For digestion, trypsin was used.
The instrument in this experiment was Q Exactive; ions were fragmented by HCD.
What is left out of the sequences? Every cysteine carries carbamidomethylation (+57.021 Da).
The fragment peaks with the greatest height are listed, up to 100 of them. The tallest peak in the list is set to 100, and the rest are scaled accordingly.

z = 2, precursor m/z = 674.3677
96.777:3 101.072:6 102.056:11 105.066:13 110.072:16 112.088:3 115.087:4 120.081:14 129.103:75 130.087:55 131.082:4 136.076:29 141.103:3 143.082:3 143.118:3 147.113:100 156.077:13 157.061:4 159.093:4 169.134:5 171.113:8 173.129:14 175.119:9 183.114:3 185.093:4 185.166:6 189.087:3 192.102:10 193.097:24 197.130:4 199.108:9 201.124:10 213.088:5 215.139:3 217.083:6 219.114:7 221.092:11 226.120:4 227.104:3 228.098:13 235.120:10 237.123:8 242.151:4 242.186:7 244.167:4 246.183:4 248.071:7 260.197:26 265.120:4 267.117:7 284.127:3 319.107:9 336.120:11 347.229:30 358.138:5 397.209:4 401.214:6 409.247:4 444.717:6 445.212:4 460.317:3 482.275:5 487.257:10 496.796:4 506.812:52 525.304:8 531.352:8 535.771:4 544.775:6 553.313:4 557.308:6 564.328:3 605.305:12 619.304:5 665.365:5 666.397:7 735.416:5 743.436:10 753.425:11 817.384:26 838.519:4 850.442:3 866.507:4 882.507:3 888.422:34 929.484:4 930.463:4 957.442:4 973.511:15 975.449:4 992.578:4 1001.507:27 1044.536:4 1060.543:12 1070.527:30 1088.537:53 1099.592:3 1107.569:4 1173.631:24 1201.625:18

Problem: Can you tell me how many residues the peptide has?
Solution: A total of 12 residues.

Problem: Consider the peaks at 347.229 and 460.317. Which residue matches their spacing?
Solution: Peak-to-peak difference 113.088; matches leucine or isoleucine (L/I), residue mass 113.084.

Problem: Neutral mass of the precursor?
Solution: The value is 1346.721 Da, the product of (m/z − 1.00728) and 2.

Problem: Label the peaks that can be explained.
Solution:
147.11 → y1
260.20 → y2
347.23 → y3
460.32 → y4
531.35 → y5
743.44 → y7
506.81 → y9++
564.33 → y10++
221.09 → b2
336.12 → b3
605.31 → b5
817.38 → b7
888.42 → b8
444.72 → b8++
1001.51 → b9
1088.54 → b10
544.78 → b10++
1201.63 → b11
129.10 → y1-H2O
130.09 → y1-NH3
242.19 → y2-H2O
882.51 → y8-NH3
1070.53 → b10-H2O
535.77 → b10-H2O++
193.10 → a2
973.51 → a9
1060.54 → a10
1173.63 → a11
665.37 → p-H2O++
173.13 → int(IS-CO)
183.11 → int(IS-H2O)
185.09 → int(PD-CO)
201.12 → int(IS)
213.09 → int(PD)
284.13 → int(PDA)
397.21 → int(PDAI)
482.28 → int(DLRP)
112.09 → imm(R-NH3)
136.08 → imm(Y)

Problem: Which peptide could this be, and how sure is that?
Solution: GYDLRPDAISIK
How sure: 99%

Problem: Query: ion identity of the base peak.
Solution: At m/z 147.113: y1, corresponding to the last residue (K), charge 1+.